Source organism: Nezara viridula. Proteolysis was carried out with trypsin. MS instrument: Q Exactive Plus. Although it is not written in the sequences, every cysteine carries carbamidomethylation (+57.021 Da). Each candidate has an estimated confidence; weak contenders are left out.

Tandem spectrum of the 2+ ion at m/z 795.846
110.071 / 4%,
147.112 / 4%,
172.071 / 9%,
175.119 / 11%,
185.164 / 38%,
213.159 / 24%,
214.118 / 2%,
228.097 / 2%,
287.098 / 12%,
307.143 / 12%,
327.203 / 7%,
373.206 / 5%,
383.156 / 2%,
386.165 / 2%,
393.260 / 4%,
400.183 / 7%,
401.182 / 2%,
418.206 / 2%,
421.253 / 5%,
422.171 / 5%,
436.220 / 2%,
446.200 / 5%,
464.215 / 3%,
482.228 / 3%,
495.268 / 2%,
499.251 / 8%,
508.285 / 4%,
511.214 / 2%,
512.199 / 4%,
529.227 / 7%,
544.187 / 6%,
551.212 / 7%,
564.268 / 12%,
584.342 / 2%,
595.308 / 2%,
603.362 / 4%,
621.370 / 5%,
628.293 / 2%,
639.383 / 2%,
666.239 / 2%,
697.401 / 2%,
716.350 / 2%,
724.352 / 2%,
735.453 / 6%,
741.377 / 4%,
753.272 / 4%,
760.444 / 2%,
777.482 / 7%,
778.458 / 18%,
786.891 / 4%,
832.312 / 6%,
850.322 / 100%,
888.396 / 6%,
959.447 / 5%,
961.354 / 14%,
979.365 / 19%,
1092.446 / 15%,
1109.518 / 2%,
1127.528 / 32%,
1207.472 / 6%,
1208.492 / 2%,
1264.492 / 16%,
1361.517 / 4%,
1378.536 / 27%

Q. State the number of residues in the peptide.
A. 14 residues.

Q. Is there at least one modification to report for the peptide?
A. None to report.

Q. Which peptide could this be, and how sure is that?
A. IVNGDLEPSDEDCK
Estimated confidence: 90%

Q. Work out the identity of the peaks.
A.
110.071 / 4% ?,
147.112 / 4% y1+,
172.071 / 9% int. NG,
175.119 / 11% ?,
185.164 / 38% a2+,
213.159 / 24% b2+,
214.118 / 2% int. VN,
228.097 / 2% ?,
287.098 / 12% int. NGD,
307.143 / 12% y2+,
327.203 / 7% b3+,
373.206 / 5% ?,
383.156 / 2% ?,
386.165 / 2% int. VNGD,
393.260 / 4% ?,
400.183 / 7% int. NGDL,
401.182 / 2% ?,
418.206 / 2% ?,
421.253 / 5% ?,
422.171 / 5% y3+,
436.220 / 2% ?,
446.200 / 5% ?,
464.215 / 3% ?,
482.228 / 3% b5-NH3+,
495.268 / 2% ?,
499.251 / 8% b5+,
508.285 / 4% ?,
511.214 / 2% ?,
512.199 / 4% ?,
529.227 / 7% ?,
544.187 / 6% int. PSDED,
551.212 / 7% y4+,
564.268 / 12% ?,
584.342 / 2% ?,
595.308 / 2% b6-NH3+,
603.362 / 4% ?,
621.370 / 5% ?,
628.293 / 2% ?,
639.383 / 2% ?,
666.239 / 2% y5+,
697.401 / 2% ?,
716.350 / 2% ?,
724.352 / 2% b7-NH3+,
735.453 / 6% ?,
741.377 / 4% b7+,
753.272 / 4% y6+,
760.444 / 2% ?,
777.482 / 7% ?,
778.458 / 18% ?,
786.891 / 4% ?,
832.312 / 6% y7-H2O+,
850.322 / 100% y7+,
888.396 / 6% ?,
959.447 / 5% ?,
961.354 / 14% y8-H2O+,
979.365 / 19% y8+,
1092.446 / 15% y9+,
1109.518 / 2% ?,
1127.528 / 32% ?,
1207.472 / 6% y10+,
1208.492 / 2% ?,
1264.492 / 16% y11+,
1361.517 / 4% y12-NH3+,
1378.536 / 27% y12+
Looks chimeric with: GTSFAPAAGDGNATPEK [z=2] - 373.206 -> y3+; 464.215 -> b5+; 959.447 -> y10+; 1127.528 -> y12+